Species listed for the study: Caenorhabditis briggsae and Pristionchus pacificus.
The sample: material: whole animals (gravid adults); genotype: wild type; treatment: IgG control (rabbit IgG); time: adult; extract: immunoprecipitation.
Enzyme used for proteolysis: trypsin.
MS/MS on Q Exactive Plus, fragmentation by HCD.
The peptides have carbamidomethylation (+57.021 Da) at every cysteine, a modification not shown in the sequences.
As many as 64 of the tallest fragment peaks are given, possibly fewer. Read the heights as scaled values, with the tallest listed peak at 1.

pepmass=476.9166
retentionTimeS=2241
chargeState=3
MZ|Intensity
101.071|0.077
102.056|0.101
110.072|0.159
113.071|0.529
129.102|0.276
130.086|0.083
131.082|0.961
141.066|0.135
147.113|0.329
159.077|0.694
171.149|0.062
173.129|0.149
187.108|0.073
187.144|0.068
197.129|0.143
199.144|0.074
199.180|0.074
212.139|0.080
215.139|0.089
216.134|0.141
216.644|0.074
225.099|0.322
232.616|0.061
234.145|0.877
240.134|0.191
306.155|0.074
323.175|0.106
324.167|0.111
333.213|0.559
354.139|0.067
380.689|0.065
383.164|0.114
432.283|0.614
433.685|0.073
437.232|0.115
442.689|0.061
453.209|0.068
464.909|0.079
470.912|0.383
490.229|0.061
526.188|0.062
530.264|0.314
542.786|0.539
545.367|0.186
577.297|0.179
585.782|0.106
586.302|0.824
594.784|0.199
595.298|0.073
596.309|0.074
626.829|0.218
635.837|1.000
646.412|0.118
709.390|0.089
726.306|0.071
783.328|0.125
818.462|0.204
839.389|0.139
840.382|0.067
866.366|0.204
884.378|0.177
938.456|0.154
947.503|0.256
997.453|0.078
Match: GTVSHEGDTLVVSK
How sure: 99%
Competing matches: none
Chemical formula: C60H101N17O23; Monoisotopic mass: 1427.7256 Da; Matched intensity: 81%; Protein's organism: Pristionchus pacificus; Neutral mass: 1427.728 Da
Identified fragments: 635.84 -> y12++ | 131.08 -> a2 | 234.15 -> y2 | 586.30 -> y11++ | 159.08 -> b2 | 432.28 -> y4 | 333.21 -> y3 | 542.79 -> y10++ | 470.91 -> parent-H2O+++ | 147.11 -> y1 | 225.10 -> int(SH) | 129.10 -> y1-H2O | 947.50 -> y9 | 626.83 -> y12-H2O++ | 818.46 -> y8 | 866.37 -> b9-H2O | 240.13 -> b3-H2O | 545.37 -> y5 | 577.30 -> y11-H2O++ | 884.38 -> b9 | 110.07 -> Imm-H | 197.13 -> int(TL-H2O) | 216.13 -> y2-H2O | 141.07 -> b2-H2O | 783.33 -> b8 | 646.41 -> y6 | 383.16 -> b8-H2O++ | 324.17 -> int(VSH) | 102.06 -> Imm-E | 215.14 -> int(TL) | 130.09 -> y1-NH3 | 997.45 -> b10 | 216.64 -> y4++ | 306.16 -> int(VSH-H2O) | 199.14 -> int(VV) | 433.69 -> b9-H2O++ | 187.11 -> int(VS) | 187.14 -> int(TL-CO) | 453.21 -> int(VSHE) | 354.14 -> int(SHE) | 171.15 -> int(VV-CO) | 442.69 -> b9++ | 490.23 -> b10-H2O++ | 232.62 -> b5-H2O++